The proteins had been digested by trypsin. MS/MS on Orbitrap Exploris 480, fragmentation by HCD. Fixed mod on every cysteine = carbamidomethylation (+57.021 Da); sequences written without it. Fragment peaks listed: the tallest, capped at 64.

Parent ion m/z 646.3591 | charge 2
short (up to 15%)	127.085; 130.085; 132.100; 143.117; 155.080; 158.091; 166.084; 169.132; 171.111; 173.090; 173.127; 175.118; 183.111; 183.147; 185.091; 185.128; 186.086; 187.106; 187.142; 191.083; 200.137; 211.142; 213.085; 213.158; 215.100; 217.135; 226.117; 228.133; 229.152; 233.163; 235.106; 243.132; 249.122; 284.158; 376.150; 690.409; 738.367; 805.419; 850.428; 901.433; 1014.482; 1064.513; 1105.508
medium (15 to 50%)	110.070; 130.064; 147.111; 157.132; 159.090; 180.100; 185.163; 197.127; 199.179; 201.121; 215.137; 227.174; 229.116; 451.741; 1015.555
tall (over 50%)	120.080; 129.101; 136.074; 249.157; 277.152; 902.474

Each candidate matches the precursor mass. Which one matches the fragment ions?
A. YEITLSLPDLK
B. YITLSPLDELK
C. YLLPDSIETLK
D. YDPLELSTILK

Which one? C, YLLPDSIETLK.

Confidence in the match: firm, 99%
Peak identities: y1 at 147.111 | y7 at 805.419 | y8 at 902.474 | y8^2+ at 451.741 | y9 at 1015.555 | b2 at 277.152 | y1-18 at 129.101 | y1-17 at 130.085 | a2 at 249.157 | imm. Y at 136.074